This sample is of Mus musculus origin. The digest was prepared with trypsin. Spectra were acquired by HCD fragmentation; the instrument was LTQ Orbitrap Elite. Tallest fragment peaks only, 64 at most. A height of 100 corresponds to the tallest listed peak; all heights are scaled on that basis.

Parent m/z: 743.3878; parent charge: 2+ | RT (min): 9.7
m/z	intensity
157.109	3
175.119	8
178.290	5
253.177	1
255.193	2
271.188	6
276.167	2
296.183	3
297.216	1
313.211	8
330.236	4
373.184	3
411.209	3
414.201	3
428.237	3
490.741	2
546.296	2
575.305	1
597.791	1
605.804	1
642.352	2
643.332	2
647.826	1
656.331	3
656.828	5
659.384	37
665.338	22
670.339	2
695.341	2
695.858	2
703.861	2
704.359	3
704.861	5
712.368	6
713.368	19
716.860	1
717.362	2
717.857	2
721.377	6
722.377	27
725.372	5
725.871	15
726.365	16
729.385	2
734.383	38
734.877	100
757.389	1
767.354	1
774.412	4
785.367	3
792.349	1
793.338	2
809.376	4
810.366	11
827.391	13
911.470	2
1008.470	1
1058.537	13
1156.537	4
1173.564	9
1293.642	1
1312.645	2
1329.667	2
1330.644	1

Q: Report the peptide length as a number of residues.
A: 12 residues long.

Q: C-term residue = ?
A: R = arginine.

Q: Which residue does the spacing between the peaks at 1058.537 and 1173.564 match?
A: Spacing 115.027 -> aspartate (D), residue mass 115.027.

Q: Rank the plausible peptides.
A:
1. RRDFHDLGVNTR: firm

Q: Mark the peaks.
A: y1 at 175.119, y2 at 276.167, y5 at 546.296, y6 at 659.384, y7 at 774.412, y8 at 911.470, y9 at 1058.537, y10 at 1173.564, y11 at 1329.667, y11^2 at 665.338, b2 at 313.211, b3 at 428.237, b4 at 575.305, b5 at 712.368, b6 at 827.391, b6^2 at 414.201, b10^2 at 605.804, b11^2 at 656.331, y1-18 at 157.109, y3-17 at 373.184, y6-17 at 642.352, y7-17 at 757.389, y10-17 at 1156.537, y11-17 at 1312.645, y11-17^2 at 656.828, b2-17 at 296.183, b3-17 at 411.209, b5-17 at 695.341, b6-18 at 809.376, b6-17 at 810.366, b8-17^2 at 490.741, b11-18 at 1293.642, prec-18^2 at 734.383, prec-17^2 at 734.877

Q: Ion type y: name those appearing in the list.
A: y1, y2, y5, y6, y7, y8, y9, y10 and y11.

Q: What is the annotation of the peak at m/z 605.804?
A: Peak at m/z 605.804, assigned b10^2: the first 10 residues (RRDFHDLGVN), charge 2+.

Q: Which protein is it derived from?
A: Piwi-like protein 1 (Piwil1, Q9JMB7), residues 84 to 95.

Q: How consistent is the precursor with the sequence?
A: Taking 743.3871 as the calculated m/z, the error equals +0.9 ppm.